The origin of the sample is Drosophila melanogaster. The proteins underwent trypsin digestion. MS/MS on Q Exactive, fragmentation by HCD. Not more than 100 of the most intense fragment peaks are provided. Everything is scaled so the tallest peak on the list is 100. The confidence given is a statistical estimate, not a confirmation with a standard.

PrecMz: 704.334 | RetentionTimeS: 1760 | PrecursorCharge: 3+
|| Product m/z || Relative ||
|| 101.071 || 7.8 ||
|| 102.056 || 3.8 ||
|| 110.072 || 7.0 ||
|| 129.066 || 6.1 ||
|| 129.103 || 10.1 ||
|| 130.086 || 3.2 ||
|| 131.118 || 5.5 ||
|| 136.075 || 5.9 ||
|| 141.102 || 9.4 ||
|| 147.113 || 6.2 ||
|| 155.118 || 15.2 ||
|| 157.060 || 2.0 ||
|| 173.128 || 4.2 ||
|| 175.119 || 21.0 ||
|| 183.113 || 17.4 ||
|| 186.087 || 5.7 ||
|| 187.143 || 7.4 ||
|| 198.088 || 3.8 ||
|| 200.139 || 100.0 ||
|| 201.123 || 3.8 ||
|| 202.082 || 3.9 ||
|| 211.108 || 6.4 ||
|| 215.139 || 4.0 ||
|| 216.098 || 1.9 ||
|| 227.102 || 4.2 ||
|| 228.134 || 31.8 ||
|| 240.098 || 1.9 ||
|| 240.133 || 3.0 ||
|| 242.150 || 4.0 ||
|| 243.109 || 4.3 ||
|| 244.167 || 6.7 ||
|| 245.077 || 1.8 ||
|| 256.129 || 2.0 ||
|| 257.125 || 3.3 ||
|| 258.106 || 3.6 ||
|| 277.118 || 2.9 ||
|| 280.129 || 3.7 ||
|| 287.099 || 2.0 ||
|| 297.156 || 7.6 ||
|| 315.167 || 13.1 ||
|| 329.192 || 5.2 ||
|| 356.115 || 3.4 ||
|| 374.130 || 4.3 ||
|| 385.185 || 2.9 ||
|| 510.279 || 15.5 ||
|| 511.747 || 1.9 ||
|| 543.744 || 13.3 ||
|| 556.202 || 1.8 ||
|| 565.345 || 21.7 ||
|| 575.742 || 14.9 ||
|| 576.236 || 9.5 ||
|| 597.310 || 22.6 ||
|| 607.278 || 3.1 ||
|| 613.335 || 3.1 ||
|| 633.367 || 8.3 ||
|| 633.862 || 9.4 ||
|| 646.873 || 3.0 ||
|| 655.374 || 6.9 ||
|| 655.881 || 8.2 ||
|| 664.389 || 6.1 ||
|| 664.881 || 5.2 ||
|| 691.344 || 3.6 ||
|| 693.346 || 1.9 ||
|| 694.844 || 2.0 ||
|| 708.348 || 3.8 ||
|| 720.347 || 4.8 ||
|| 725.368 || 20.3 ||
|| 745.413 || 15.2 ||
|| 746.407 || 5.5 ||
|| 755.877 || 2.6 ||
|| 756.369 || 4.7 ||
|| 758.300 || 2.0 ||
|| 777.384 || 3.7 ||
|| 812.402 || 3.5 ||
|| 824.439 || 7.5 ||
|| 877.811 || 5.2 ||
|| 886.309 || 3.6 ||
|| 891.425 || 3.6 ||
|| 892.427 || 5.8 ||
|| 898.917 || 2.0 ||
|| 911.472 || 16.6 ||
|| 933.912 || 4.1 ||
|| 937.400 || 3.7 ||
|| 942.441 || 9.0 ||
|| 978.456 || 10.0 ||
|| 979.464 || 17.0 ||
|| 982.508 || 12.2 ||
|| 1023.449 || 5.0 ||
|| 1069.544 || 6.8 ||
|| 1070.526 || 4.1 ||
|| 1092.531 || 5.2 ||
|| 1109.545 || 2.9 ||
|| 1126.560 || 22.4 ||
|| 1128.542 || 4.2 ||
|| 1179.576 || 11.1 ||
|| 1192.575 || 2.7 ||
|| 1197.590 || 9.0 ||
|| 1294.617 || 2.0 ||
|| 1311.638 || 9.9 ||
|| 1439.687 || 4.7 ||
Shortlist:
#1 NISGNDAGANAGSASVQSPTHR - very high
Theoretical neutral mass: 2109.9788 Da | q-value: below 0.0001 | Protein match: MAP/microtubule affinity-regulating kinase 3 (par-1, A1ZBL9) | Residues: 583-604 | Taxon: Drosophila melanogaster | Precursor neutral mass: 2109.980 Da | Residues the ladder does not order: N1-I2, G4-D6, G8-A9, P19-H21
Explained peaks: y1 +R = 175.12; y4 +PTH = 510.28; y5 +S = 597.31; y6 +Q = 725.37; y7 +V = 824.44; y8 +S = 911.47; y9 +A = 982.51; y10 +S = 1069.54; y11 +G = 1126.56; y12 +A = 1197.59; y13 +N = 1311.64; y15 +GA = 1439.69; y15^2 = 720.35; y16^2 +A = 755.88; y19^2 +GND = 898.92; y20^2 +S = 942.44; b2 +NI = 228.13; b3 +S = 315.17; y6-NH3 = 708.35; y11-NH3 = 1109.55; y12-H2O = 1179.58; y13-NH3 = 1294.62; y20-NH3^2 = 933.91; b2-NH3 = 211.11; b3-H2O = 297.16; a2 = 200.14; int AG = 129.07; int IS-CO = 173.13; int IS-H2O = 183.11; int AN = 186.09; int QS-H2O = 198.09; int IS = 201.12; int QS = 216.10; int GAN = 243.11; int ANA = 257.13; int GND = 287.10; int SGND = 374.13; Q immonium = 101.07; H immonium = 110.07